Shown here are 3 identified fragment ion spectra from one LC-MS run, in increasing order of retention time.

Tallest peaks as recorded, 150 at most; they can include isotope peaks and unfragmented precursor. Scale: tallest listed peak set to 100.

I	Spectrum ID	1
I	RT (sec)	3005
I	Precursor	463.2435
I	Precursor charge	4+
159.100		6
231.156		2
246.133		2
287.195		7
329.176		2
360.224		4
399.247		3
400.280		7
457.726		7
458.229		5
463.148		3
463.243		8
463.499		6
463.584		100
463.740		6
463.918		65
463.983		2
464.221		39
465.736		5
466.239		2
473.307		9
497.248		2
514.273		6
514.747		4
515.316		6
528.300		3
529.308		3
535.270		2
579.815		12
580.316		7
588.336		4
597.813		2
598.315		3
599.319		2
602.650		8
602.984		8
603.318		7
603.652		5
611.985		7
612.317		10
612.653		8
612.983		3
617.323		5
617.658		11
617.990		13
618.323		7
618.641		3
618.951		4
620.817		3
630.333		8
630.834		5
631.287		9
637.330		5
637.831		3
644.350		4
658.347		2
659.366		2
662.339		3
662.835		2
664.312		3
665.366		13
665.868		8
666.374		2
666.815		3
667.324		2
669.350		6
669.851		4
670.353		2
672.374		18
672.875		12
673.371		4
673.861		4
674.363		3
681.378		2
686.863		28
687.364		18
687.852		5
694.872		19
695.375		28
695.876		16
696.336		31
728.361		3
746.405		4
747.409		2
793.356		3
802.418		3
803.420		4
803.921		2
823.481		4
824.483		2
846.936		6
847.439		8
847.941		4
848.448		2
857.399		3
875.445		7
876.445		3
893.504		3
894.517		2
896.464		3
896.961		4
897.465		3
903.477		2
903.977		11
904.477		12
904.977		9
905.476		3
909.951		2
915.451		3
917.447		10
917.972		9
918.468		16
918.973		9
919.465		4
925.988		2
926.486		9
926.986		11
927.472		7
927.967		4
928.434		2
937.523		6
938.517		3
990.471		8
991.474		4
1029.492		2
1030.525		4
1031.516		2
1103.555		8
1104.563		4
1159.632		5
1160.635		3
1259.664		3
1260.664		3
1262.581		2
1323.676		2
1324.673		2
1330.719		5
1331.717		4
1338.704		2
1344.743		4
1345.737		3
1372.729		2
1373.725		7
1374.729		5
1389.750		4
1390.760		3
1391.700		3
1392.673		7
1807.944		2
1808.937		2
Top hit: RGAPDLPVNQEEKPGSR
P(correct): 99%
Competing matches: none found
Monoisotopic mass: 1848.9442 Da
Precursor mass error: +0.4 ppm
Intensity explained: 13%
Organism: Mus musculus
Stretches of unproven order: R1-G2, A3-P4, L6-V8, Q10-E11, K13-G15
Matched peaks: 159.100 z1; 231.156 c2; 246.133 z2; 329.176 z6²⁺; 399.247 c4; 457.726 z8²⁺; 458.229 z8²⁺+i; 463.243 precursor⁴⁺; 463.499 precursor⁴⁺+i; 514.273 c5; 514.747 z9²⁺; 528.300 z5; 529.308 z5+H; 617.323 precursor³⁺; 658.347 z6+H; 662.339 c12²⁺; 662.835 c12²⁺+i; 669.350 z12²⁺; 669.851 z12²⁺+i; 670.353 z12²⁺+2i; 803.420 c15²⁺; 803.921 c15²⁺+i; 823.481 c8; 824.483 c8+i; 846.936 c16²⁺; 847.439 c16²⁺+i; 847.941 c16²⁺+2i; 848.448 c16²⁺+3i; 915.451 z8+H; 937.523 c9; 1029.492 z9+H; 1323.676 c12; 1324.673 c12+i; 1338.704 z12+H

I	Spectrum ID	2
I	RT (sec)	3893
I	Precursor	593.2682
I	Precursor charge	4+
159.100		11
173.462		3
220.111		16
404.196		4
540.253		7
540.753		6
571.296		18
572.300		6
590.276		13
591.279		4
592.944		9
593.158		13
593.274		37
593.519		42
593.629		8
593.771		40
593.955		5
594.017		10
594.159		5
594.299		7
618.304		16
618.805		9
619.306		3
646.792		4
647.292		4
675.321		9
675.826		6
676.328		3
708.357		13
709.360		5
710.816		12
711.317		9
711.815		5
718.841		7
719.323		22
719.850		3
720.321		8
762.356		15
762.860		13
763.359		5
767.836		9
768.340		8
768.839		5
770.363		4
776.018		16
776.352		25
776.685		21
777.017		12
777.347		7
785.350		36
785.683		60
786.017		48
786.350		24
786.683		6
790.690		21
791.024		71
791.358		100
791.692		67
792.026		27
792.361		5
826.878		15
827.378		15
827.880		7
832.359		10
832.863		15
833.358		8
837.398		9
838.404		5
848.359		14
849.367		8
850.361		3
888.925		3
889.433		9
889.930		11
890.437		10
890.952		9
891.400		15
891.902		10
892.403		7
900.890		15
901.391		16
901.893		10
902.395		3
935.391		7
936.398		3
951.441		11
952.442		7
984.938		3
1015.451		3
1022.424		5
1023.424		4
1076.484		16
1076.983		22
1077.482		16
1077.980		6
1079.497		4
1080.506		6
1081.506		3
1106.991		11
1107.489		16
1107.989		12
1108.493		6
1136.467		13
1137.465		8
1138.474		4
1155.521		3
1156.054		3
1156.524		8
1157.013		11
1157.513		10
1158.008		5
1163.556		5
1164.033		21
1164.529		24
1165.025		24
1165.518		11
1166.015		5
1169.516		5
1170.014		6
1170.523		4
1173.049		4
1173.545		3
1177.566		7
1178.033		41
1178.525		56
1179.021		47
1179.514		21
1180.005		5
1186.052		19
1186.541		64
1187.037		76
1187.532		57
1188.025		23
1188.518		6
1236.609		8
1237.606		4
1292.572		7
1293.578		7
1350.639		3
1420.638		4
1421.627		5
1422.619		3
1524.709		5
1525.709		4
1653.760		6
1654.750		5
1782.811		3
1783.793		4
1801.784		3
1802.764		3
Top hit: MASPWEESSNRQNEHEVSPR
P(correct): 99%
Competing matches: none found
Monoisotopic mass: 2369.0455 Da
Precursor mass error: -0.7 ppm
Intensity explained: 34%
Organism: Mus musculus
Stretches of unproven order: M1-A2, S3-P4, E16-P19
Matched peaks: 159.100 z1; 220.111 c2; 404.196 c4; 540.253 z9²⁺; 540.753 z9²⁺+i; 571.296 z5; 572.300 z5+H; 590.276 c5; 591.279 c5+i; 618.304 z10²⁺; 618.805 z10²⁺+i; 619.306 z10²⁺+2i; 646.792 c11²⁺; 647.292 c11²⁺+i; 675.321 z11²⁺; 675.826 z11²⁺+i; 676.328 z11²⁺+2i; 708.357 z6; 709.360 z6+H; 710.816 c12²⁺; 711.317 c12²⁺+i; 711.815 c12²⁺+2i; 718.841 z12²⁺; 719.323 c6; 720.321 c6+i; 762.356 z13²⁺; 762.860 z13²⁺+i; 763.359 z13²⁺+2i; 767.836 c13²⁺; 768.340 c13²⁺+i; 768.839 c13²⁺+2i; 790.690 precursor³⁺; 826.878 z14²⁺; 827.378 z14²⁺+i; 827.880 z14²⁺+2i; 832.359 c14²⁺; 832.863 c14²⁺+i; 833.358 c14²⁺+2i; 837.398 z7; 838.404 z7+H; 848.359 c7; 849.367 c7+i; 891.400 z15²⁺; 891.902 z15²⁺+i; 892.403 z15²⁺+2i; 900.890 c15²⁺; 901.391 c15²⁺+i; 901.893 c15²⁺+2i; 902.395 c15²⁺+3i; 935.391 c8; 936.398 c8+i; 951.441 z8; 952.442 z8+H; 1022.424 c9; 1023.424 c9+i; 1076.484 z18²⁺; 1076.983 z18²⁺+i; 1077.482 z18²⁺+2i; 1077.980 z18²⁺+3i; 1079.497 z9; 1080.506 z9+H; 1081.506 z9+H+i; 1106.991 c19²⁺; 1107.489 c19²⁺+i; 1107.989 c19²⁺+2i; 1108.493 c19²⁺+3i; 1136.467 c10; 1137.465 c10+i; 1138.474 c10+2i; 1236.609 z10+H; 1237.606 z10+H+i; 1292.572 c11; 1293.578 c11+i; 1420.638 c12; 1524.709 z13+H; 1525.709 z13+H+i; 1653.760 z14+H; 1654.750 z14+H+i; 1782.811 z15+H

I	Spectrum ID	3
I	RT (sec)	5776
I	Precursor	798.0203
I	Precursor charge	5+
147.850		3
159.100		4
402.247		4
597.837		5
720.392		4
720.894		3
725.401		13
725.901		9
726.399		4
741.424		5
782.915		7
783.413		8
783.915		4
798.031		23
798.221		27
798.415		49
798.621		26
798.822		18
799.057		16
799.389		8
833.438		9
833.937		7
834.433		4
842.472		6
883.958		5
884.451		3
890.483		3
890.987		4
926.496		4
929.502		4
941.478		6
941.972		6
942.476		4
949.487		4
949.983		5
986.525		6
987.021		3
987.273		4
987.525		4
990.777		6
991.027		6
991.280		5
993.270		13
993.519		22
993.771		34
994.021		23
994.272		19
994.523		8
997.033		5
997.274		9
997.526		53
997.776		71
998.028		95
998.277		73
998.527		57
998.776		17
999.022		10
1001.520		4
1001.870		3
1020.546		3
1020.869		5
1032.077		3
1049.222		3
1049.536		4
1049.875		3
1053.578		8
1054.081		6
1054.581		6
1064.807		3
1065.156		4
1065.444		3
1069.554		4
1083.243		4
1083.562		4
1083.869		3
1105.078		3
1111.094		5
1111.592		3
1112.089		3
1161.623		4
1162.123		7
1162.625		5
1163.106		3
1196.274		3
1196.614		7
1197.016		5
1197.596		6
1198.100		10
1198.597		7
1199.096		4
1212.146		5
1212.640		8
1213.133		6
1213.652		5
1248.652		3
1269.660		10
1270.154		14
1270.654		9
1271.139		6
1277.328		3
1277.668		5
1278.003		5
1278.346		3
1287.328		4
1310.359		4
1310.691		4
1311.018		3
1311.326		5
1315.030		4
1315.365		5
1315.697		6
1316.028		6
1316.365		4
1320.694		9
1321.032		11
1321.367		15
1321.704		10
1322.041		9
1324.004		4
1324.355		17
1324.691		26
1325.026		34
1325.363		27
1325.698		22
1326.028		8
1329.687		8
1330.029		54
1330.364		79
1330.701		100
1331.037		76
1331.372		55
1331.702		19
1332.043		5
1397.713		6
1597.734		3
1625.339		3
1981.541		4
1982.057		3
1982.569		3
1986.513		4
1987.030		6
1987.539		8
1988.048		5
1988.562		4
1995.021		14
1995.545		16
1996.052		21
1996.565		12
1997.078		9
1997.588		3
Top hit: IDRLPETSGKVEPAAPTAAALDTTDTPGTPAATELVRPR
P(correct): 90%
Competing matches: none found
Monoisotopic mass: 3985.0756 Da
Precursor mass error: -2.6 ppm
Intensity explained: 13%
Organism: Mus musculus
Stretches of unproven order: I1-R3, L4-E6, G9-P13, A14-T17, A18-L21, T26-G28, T29-P38
Matched peaks: 159.100 z1; 402.247 c3; 597.837 z11²⁺; 720.392 c13²⁺; 720.894 c13²⁺+i; 725.401 z14²⁺; 725.901 z14²⁺+i; 726.399 z14²⁺+2i; 741.424 c6; 782.915 z15²⁺; 783.413 z15²⁺+i; 783.915 z15²⁺+2i; 833.438 z16²⁺; 833.937 z16²⁺+i; 834.433 z16²⁺+2i; 842.472 c7; 883.958 z17²⁺; 890.483 c17²⁺; 890.987 c17²⁺+i; 929.502 c8; 941.478 z18²⁺; 941.972 z18²⁺+i; 942.476 z18²⁺+2i; 997.274 precursor⁴⁺; 1049.222 z32³⁺; 1053.578 c21²⁺; 1054.081 c21²⁺+i; 1054.581 c21²⁺+2i; 1111.094 c22²⁺; 1111.592 c22²⁺+i; 1112.089 c22²⁺+2i; 1161.623 c23²⁺; 1162.123 c23²⁺+i; 1162.625 c23²⁺+2i; 1212.146 c24²⁺; 1212.640 c24²⁺+i; 1213.133 c24²⁺+2i; 1269.660 c25²⁺; 1270.154 c25²⁺+i; 1270.654 c25²⁺+2i

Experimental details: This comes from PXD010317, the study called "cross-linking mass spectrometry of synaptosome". Source organism: Mus musculus. Recorded for this sample: run type: fraction series; strain: C57BL/6; material: hippocampus; extract: synaptosome fraction; treatment: DSSO cross-linking; fraction: SCX fraction 19. The peptides result from digestion with trypsin. How were the spectra acquired? On LTQ Orbitrap Elite, using ETD.